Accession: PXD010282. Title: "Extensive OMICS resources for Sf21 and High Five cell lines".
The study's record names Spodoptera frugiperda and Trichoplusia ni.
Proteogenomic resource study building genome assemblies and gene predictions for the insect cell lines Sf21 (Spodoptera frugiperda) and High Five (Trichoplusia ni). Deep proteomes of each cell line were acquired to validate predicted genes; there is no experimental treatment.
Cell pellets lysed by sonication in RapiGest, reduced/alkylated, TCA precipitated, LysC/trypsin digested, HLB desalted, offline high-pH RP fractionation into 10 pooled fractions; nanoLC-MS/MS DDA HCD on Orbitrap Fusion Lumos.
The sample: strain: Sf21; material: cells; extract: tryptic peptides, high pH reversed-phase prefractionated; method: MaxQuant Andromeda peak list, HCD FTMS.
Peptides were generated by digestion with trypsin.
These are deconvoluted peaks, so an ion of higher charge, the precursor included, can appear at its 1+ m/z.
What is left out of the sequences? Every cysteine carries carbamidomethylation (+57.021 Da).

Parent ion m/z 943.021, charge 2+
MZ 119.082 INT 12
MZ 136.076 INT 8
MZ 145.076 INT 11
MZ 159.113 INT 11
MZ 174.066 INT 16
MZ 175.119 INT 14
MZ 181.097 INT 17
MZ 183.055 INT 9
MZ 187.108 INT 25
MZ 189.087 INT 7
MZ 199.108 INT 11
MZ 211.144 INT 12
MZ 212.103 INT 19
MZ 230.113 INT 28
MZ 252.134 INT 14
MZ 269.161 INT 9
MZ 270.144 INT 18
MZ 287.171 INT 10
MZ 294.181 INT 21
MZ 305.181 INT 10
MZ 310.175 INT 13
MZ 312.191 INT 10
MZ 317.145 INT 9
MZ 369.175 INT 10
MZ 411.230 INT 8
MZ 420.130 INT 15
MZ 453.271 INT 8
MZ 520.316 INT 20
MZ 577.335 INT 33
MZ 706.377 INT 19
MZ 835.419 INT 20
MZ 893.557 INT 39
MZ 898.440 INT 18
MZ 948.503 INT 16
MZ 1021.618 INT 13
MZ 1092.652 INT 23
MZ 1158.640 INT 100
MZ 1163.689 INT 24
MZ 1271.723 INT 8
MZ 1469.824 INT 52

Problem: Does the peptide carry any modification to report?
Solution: No modification to report.

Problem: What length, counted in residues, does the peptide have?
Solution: Number of residues: 17.

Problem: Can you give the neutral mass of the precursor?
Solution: Subtract 1.00728 from the m/z and multiply the result by 2: 1884.027 Da.

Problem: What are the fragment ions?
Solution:
  310.175 y2 +YK
  520.316 y4 +PL
  577.335 y5 +G
  706.377 y6 +E
  835.419 y7 +E
  948.503 y8 +I
  1158.640 y10 +PL
  1271.723 y11 +L
  1469.824 y13 +PT
  187.108 b2 +VS
  270.144 b3-H2O
  159.113 a2
  181.097 internal PT-H2O
  189.087 internal ST
  199.108 internal PT
  211.144 internal LP
  212.103 internal TQ-H2O
  230.113 internal TQ
  294.181 internal PTL-H2O
  312.191 internal PTL
  317.145 internal STQ
  453.271 internal PLIE
  136.076 imm(Y)

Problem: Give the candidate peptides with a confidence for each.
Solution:
* VSTQPTLPLIEEGPLYK | 99%